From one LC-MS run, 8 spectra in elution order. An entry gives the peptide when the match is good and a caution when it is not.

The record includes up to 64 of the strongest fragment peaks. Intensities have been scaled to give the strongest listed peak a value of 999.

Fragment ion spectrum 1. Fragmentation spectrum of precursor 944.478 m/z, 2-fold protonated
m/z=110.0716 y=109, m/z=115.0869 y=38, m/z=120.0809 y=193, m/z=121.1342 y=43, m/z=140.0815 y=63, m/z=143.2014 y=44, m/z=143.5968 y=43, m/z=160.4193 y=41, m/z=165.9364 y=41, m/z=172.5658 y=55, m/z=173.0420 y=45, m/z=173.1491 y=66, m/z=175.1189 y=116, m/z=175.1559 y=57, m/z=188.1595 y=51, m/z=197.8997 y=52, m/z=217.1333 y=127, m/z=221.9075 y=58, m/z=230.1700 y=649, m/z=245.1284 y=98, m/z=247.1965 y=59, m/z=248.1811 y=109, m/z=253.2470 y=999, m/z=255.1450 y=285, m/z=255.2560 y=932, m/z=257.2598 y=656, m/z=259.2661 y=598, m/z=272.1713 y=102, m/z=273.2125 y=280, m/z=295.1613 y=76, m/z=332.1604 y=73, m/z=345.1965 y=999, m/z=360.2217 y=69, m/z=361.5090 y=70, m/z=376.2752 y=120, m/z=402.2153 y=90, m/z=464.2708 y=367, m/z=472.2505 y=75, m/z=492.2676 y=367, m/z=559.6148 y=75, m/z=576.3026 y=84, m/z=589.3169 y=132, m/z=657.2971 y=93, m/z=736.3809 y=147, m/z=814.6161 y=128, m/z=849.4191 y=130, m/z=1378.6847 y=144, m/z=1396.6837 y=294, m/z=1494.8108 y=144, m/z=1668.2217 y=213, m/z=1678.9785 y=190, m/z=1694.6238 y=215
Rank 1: [+229.1629]-DFPFSNSSLSASFPR - fairly high, 90%
Formula: C83[13C]4H127N20[15N]O26
Precursor neutral mass: 1886.941 Da
Peak assignments:
345.1965  b1
230.1700  tag ion
492.2676  b2
464.2708  a2
1396.6837  y13
255.1450  y2-NH3
120.0809  Imm-F
736.3809  b4
1378.6847  y13-H2O
589.3169  b3
175.1189  y1
272.1713  y2
402.2153  y3-NH3
332.1604  internal PFS

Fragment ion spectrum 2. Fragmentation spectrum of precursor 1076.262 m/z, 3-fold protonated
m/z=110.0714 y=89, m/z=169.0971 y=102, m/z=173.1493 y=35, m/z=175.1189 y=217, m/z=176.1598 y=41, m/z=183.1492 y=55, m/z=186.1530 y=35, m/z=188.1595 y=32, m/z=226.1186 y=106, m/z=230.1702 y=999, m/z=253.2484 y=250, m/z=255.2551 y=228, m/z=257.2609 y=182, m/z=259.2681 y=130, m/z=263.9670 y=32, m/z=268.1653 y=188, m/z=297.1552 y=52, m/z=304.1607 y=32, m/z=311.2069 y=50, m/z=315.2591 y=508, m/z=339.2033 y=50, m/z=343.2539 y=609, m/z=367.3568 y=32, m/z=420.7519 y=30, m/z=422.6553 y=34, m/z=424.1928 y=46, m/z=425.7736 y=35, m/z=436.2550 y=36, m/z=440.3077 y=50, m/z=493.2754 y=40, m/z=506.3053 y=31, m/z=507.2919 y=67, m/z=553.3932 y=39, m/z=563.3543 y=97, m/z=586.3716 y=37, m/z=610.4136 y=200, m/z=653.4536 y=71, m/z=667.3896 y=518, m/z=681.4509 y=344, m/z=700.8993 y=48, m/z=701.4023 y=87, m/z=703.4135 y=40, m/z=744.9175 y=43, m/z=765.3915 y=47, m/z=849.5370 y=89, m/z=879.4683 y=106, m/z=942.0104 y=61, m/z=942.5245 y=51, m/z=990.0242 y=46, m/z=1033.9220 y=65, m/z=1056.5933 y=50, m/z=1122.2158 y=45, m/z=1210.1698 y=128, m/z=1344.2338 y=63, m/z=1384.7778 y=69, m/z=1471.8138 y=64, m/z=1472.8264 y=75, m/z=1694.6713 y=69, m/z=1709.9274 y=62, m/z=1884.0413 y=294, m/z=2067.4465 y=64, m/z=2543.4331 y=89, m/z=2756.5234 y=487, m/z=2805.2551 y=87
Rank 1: [+229.1629]-LPLGAPALM[+15.9949]M[+15.9949]SPQAVSPGLVRPDLLHER - fairly high, 90%
Formula: C140[13C]4H241N38[15N]O40S2
Precursor neutral mass: 3225.764 Da
Peak assignments:
230.1702  tag ion
343.2539  b1
667.3896  y5
315.2591  a1
681.4509  b5
1884.0413  y17
175.1189  y1
610.4136  b4
268.1653  internal PLG
879.4683  y7
226.1186  internal PQ
169.0971  internal AP
849.5370  b7
110.0714  Imm-H
701.4023  y12²⁺
1472.8264  y13-NH3 13C
653.4536  a5
1384.7778  y12-NH3
507.2919  internal PLGAPA
1471.8138  y13-NH3
297.1552  internal PQA
942.5245  y17²⁺
339.2033  internal PLGA
440.3077  b2
765.3915  y6-NH3
424.1928  y3-NH3
744.9175  y13²⁺
493.2754  internal LLHE
553.3932  b3
436.2550  internal PLGAP
304.1607  y2

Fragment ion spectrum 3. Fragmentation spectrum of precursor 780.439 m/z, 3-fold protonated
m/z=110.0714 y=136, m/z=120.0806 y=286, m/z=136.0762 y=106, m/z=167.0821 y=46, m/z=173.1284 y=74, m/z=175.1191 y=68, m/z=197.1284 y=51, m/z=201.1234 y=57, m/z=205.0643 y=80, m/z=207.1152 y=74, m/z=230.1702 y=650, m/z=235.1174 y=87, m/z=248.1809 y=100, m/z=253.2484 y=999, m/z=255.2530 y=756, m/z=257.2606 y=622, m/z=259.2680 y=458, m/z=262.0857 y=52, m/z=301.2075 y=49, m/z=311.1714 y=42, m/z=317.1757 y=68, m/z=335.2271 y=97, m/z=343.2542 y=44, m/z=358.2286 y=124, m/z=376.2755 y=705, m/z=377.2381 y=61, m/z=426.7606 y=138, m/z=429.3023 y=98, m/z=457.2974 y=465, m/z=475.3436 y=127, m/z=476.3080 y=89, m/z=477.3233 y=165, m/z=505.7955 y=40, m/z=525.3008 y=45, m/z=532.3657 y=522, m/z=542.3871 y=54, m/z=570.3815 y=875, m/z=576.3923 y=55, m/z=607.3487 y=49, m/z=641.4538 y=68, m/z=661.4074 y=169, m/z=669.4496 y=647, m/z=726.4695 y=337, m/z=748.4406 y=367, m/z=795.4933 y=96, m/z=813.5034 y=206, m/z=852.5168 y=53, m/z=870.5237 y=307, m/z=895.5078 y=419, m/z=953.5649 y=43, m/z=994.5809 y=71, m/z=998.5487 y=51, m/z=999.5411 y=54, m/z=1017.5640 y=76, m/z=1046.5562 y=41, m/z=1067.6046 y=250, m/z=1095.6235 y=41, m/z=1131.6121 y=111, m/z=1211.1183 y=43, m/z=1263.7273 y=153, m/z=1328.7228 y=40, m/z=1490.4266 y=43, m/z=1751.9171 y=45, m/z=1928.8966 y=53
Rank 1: [+229.1629]-AGVLVGSGM[+15.9949]GGLTVFSEGVK[+229.1629] - high, 99%
Formula: C98[13C]8H177N23[15N]2O31S
Precursor neutral mass: 2338.295 Da
Peak assignments:
570.3815  b4
376.2755  y1
230.1702  tag ion
669.4496  b5
532.3657  y3
457.2974  b3
895.5078  y6
748.4406  y5
726.4695  b6
870.5237  b8
120.0806  Imm-F
1067.6046  b11-CH4SO
813.5034  b7
661.4074  y4
475.3436  y2
358.2286  b2
1131.6121  b11
429.3023  a3
795.4933  b7-H2O
205.0643  internal GM[+15.9949]
1017.5640  b9
173.1284  internal TV-CO
994.5809  y7
641.4538  a5
201.1234  internal TV
999.5411  b9-H2O
542.3871  a4
852.5168  b8-H2O
262.0857  internal GM[+15.9949]G
301.2075  b1
1751.9171  y16-H2O
953.5649  b9-CH4SO
1095.6235  y8

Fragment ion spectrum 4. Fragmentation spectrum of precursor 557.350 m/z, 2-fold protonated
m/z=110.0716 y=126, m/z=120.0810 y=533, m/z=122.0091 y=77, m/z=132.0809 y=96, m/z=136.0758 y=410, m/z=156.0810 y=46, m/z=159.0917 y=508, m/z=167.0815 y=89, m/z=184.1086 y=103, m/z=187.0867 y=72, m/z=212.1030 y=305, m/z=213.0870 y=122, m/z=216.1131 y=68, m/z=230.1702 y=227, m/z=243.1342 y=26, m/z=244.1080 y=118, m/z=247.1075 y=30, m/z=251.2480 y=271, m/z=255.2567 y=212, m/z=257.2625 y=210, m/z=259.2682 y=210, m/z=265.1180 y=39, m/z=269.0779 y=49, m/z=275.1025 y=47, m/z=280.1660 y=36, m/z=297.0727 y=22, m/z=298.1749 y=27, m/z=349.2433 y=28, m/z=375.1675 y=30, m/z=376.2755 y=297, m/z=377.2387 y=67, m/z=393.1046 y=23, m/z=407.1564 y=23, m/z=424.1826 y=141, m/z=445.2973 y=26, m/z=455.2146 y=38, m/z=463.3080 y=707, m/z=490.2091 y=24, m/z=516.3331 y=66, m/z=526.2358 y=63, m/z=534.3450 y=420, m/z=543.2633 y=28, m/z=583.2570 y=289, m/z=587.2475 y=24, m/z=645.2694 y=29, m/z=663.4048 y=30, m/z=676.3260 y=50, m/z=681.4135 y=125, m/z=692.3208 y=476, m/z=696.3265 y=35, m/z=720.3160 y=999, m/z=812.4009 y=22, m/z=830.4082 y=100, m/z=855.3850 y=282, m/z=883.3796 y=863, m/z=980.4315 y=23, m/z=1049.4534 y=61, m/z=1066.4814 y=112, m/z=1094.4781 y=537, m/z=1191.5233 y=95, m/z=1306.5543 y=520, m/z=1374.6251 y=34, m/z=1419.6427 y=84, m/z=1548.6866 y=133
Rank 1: no confident match
Precursor neutral mass: 1112.685 Da

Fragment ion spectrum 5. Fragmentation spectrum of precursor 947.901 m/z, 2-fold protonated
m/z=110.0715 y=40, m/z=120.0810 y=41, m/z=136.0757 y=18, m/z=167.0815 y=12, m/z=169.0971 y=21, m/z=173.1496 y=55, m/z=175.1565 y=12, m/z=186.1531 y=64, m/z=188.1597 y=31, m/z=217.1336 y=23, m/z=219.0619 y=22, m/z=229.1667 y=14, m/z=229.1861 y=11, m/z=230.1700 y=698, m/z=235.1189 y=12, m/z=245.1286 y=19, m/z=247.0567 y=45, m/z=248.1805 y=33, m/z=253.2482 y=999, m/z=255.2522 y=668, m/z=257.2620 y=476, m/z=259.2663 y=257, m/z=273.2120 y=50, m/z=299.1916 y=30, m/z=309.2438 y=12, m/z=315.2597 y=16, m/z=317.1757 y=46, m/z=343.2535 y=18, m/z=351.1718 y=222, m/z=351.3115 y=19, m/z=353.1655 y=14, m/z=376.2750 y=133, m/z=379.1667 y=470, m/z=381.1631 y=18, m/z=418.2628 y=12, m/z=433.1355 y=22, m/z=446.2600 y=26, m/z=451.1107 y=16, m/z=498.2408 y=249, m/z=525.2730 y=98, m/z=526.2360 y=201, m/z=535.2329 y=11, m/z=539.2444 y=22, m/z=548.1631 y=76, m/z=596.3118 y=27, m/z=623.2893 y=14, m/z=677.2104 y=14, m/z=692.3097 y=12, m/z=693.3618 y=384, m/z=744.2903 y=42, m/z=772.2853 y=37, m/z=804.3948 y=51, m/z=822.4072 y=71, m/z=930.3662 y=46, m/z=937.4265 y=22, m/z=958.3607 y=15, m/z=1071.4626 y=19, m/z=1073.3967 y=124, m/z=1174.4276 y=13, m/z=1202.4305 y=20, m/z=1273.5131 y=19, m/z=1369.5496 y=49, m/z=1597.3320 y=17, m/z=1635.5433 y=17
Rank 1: [+229.1629]-C[+45.9877]FPC[+45.9877]WDEPAC[+45.9877]K[+229.1629] - fairly high, 90%
Precursor neutral mass: 1893.787 Da
Peak assignments:
230.1700  tag ion
379.1667  b1
693.3618  y4
498.2408  a2
351.1718  a1
526.2360  b2
376.2750  y1
1073.3967  b6
525.2730  y2
548.1631  internal PC[+45.9877]WD
822.4072  y5
804.3948  y5-H2O
1369.5496  y9
930.3662  a5
744.2903  a4
120.0810  Imm-F
772.2853  b4
596.3118  y3
937.4265  y6
433.1355  internal PC[+45.9877]W
1202.4305  b7
451.1107  internal C[+45.9877]WD
958.3607  b5
623.2893  b3
677.2104  internal PC[+45.9877]WDE

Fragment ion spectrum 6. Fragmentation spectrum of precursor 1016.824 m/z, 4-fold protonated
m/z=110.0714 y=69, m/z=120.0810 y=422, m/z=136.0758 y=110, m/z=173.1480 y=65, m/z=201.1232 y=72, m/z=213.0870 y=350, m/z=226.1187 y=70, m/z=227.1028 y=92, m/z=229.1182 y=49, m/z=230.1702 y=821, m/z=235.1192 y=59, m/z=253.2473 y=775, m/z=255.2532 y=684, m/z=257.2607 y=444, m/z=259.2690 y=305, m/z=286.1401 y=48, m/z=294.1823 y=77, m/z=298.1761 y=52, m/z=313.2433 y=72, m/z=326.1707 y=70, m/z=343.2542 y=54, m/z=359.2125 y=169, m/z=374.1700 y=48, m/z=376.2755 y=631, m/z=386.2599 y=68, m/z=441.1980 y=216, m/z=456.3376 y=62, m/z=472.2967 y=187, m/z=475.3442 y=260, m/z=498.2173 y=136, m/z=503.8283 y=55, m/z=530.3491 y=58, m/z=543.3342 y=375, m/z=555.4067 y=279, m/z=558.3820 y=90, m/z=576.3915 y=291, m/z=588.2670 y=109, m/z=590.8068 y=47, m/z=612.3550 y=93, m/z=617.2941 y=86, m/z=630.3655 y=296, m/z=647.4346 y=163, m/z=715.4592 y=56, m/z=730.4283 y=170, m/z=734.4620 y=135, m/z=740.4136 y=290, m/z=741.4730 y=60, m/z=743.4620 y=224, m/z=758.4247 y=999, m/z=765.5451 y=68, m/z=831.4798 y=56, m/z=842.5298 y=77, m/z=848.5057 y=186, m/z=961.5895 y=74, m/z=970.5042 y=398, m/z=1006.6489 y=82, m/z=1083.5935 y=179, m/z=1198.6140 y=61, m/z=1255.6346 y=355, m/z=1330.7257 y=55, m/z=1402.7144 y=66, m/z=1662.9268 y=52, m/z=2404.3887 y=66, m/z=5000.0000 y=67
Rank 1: [+229.1629]-ILVPLTASLYVPATLQDPHHVLVDIGTGYFVEK[+229.1629] - low, 55%
Precursor neutral mass: 4063.267 Da
Peak assignments:
230.1702  tag ion
376.2755  y1
120.0810  Imm-F
555.4067  b3
136.0758  Imm-Y
1006.6489  b8-H2O
294.1823  y3-NH3²⁺
110.0714  Imm-H
765.5451  b5
456.3376  b2
343.2542  b1

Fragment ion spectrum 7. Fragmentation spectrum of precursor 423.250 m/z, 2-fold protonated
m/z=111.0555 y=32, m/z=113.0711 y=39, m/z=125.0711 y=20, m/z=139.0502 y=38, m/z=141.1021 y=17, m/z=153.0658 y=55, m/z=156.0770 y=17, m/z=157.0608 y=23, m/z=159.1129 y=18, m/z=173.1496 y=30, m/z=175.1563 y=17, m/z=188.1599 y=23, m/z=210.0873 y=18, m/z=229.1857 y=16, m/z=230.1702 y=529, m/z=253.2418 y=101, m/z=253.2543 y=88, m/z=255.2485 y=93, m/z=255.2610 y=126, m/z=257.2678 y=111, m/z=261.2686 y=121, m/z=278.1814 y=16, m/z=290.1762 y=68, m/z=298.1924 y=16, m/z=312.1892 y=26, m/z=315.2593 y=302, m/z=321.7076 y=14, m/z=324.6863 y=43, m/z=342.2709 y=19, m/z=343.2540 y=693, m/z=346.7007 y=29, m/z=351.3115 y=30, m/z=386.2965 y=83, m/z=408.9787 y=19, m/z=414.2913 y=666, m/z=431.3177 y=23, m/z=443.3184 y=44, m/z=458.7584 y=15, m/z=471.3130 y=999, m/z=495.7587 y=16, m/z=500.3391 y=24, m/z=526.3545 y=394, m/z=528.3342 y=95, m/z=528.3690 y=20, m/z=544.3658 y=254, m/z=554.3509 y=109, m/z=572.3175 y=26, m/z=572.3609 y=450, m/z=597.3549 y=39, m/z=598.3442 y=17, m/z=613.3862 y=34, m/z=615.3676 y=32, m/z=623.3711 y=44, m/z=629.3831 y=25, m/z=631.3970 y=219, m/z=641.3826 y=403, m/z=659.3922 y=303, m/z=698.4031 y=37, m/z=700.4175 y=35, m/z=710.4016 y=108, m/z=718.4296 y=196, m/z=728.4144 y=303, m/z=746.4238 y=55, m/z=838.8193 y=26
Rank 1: unknown
Precursor neutral mass: 844.485 Da

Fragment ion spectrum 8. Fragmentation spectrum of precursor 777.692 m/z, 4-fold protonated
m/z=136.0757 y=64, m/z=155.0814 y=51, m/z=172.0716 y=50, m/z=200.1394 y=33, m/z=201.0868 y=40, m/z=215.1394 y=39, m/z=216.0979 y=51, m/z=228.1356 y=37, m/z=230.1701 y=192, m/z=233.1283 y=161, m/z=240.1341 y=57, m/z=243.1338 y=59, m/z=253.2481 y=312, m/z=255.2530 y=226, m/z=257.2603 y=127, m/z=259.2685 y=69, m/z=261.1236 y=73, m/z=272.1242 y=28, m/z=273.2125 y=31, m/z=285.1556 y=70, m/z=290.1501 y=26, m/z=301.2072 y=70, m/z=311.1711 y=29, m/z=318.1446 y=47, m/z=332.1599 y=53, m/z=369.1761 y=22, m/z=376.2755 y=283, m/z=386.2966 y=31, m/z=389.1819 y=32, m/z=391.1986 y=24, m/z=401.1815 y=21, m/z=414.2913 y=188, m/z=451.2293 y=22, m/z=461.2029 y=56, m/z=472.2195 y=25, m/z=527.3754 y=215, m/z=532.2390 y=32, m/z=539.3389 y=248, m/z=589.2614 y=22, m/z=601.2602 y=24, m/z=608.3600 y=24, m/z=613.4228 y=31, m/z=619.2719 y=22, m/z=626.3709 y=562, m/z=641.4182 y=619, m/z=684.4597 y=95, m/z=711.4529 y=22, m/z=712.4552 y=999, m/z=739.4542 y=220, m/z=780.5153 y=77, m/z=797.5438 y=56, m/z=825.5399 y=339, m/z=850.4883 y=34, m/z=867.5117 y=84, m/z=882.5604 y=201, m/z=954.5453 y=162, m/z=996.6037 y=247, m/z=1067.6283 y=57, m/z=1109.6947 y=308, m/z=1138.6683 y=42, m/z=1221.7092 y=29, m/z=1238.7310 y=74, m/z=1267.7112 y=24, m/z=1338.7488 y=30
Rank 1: [+229.1629]-ALLNAIGNLELTGPYAEALSQLSYK[+229.1629] - high, 99%
Formula: C136[13C]8H233N31[15N]2O42
Precursor neutral mass: 3106.739 Da
Peak assignments:
712.4552  b5
641.4182  b4
626.3709  y3
825.5399  b6
1109.6947  b9
376.2755  y1
539.3389  y2
996.6037  b8
739.4542  y4
527.3754  b3
882.5604  b7
230.1701  tag ion
414.2913  b2
954.5453  y6
233.1283  internal PY-CO
684.4597  a5
867.5117  y5
1238.7310  b10
261.1236  internal PY
301.2072  b1
285.1556  internal IGN
136.0757  Imm-Y
243.1338  internal LE
1067.6283  y7
461.2029  internal PYAE
797.5438  a6
332.1599  internal PYA
155.0814  internal GP
216.0979  internal SQ
172.0716  internal GN
318.1446  internal GPY
1138.6683  y8
201.0868  internal AE
215.1394  internal LT
228.1356  internal LN
850.4883  y5-NH3
200.1394  internal LN-CO
389.1819  internal GPYA
532.2390  internal PYAEA
386.2966  a2
613.4228  a4
273.2125  a1
1338.7488  y10
1221.7092  b10-NH3
272.1242  internal AEA
1267.7112  y9
608.3600  y3-H2O

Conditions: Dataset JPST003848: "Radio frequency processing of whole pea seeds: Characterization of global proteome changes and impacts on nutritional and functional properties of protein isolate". Origin (species): Lathyrus oleraceus subsp. oleraceus. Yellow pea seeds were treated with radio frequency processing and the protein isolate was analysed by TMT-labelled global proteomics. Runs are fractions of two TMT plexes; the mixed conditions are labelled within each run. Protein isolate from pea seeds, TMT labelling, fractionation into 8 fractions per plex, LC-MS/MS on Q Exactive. Digestion was done with trypsin. Instrument = Q Exactive.